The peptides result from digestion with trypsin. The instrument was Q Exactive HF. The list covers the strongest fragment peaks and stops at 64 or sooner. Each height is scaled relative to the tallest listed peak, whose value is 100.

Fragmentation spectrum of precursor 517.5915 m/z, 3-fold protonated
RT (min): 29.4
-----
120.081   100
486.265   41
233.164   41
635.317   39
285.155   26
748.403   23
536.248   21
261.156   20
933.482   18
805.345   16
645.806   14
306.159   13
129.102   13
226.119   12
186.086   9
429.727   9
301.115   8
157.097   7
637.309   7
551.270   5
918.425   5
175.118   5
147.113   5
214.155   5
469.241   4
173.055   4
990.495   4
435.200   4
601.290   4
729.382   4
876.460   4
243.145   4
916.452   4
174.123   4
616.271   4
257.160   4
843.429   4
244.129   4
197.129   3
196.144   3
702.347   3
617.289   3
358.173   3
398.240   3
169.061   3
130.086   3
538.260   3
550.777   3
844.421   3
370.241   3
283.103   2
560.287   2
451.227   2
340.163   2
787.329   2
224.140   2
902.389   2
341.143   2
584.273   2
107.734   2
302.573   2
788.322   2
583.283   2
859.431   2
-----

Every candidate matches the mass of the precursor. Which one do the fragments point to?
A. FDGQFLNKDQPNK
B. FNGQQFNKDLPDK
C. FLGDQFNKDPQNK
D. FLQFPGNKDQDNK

The answer is C, FLGDQFNKDPQNK. Match counts for b and y ions: 8 for A, 2 for B, 10 for C and 5 for D.

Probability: 0.99
Ions assigned: 120.08 imm(F), 129.10 y1-H2O, 130.09 y1-NH3, 147.11 y1, 173.06 internal-GD, 226.12 internal-PQ, 233.16 a2, 243.15 b2-H2O, 244.13 y2-NH3, 261.16 b2, 301.12 internal-GDQ, 341.14 internal-DPQ, 358.17 internal-NKD, 469.24 y4-NH3, 486.27 y4, 550.78 y9-H2O²⁺, 551.27 y9-NH3²⁺, 583.28 y5-H2O, 601.29 y5, 617.29 y10²⁺, 645.81 b11²⁺, 702.35 y12²⁺, 729.38 y6, 805.35 b7-NH3, 843.43 y7, 990.50 y8
Likely interfering peptide: VGQIVTEMR, 2+, precursor 516.78. Ions: 157.10 b2, 175.12 y1, 285.16 b3, 306.16 y2, 398.24 b4, 435.20 y3, 536.25 y4, 635.32 y5, 748.40 y6, 876.46 y7, 933.48 y8